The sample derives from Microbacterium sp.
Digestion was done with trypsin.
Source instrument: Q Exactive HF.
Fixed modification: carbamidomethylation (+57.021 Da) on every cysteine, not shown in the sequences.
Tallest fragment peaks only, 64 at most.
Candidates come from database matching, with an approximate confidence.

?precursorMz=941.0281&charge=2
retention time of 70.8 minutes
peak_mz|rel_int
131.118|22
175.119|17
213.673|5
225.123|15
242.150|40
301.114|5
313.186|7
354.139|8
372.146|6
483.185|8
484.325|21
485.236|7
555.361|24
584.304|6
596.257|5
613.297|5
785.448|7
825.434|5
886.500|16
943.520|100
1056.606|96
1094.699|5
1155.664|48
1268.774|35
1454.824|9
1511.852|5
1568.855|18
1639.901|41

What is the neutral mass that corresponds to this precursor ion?
Computed: 1880.042 Da. Method: (m/z − 1.00728) × 2.

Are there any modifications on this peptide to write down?
Negative.

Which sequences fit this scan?
LQAGGGELVIGTTEAPIVR (prob. 0.99)

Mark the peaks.
y1 +R at 175.119; y4 +PIV at 484.325; y5 +A at 555.361; y7 +TE at 785.448; y8 +T at 886.500; y9 +G at 943.520; y10 +I at 1056.606; y11 +V at 1155.664; y14 +GEL at 1454.824; y15 +G at 1511.852; y16 +G at 1568.855; y17 +A at 1639.901; b2 +LQ at 242.150; b3 +A at 313.186; b7 at 613.297; b2-NH3 at 225.123; internal-GGGE at 301.114

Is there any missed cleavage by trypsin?
Missed cleavages: none.

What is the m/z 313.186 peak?
The signal at m/z 313.186 corresponds to b3, namely the first 3 residues (LQA), charge 1+.

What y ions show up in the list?
y1, y4, y5, y7, y8, y9, y10, y11, y14, y15, y16 and y17.

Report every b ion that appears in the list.
b2, b3 and b7.